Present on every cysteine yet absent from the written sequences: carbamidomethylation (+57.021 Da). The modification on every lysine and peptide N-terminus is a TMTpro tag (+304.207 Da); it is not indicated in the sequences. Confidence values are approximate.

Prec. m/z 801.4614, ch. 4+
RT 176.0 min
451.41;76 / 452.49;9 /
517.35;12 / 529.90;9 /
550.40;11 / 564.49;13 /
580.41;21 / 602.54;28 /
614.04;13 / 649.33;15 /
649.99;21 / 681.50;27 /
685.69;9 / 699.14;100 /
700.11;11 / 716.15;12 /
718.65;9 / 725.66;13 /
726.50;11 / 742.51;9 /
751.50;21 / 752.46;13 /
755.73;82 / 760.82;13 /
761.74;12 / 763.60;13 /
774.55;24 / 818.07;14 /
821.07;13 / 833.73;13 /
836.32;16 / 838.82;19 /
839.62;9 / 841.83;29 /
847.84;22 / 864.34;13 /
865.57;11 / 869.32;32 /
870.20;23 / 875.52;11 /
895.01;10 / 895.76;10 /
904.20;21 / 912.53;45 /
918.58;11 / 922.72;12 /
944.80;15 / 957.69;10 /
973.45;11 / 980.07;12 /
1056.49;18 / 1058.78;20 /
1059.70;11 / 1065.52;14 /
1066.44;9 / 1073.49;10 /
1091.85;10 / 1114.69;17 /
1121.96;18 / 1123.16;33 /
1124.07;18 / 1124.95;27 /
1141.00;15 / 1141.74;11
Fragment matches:
451.41 → y1 +K
580.41 → y2 +E
681.50 → y3 +T
865.57 → y5 +LA
922.72 → y6 +G
847.84 → y14^2
904.20 → y15^2 +L
602.54 → b3 +ALL
957.69 → b6 +PEE
699.14 → b11^2
755.73 → b12^2 +L
1091.85 → b19^2
869.32 → b15-H2O^2
452.49 → y1 isotope
Likeliest peptide: ALLPEETPAAVLSSAENIAVGLATEK, probability 99%
Calculated monoisotopic mass: 3201.7994 Da | Mass error: +5.3 ppm | Intensity explained: 38% | Backbone bonds with an ion: 10 of 25 | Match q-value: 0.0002 | Protein match: Codanin-1 (CDAN1, Q8IWY9) | Protein positions: 947-972 | Organism: Homo sapiens | Order taken from the database: A1-L3, P4-E6, T7-V11, S13-A19, L22-A23

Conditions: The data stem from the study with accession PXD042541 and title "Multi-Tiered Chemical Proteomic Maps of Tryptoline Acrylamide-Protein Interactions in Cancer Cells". Origin (species): Homo sapiens. Conditions of this sample: strain: Ramos; material: cells. The peptides come from proteins digested with trypsin. Precursors were fragmented using CID. Fragment m/z values are accurate only to about 0.5.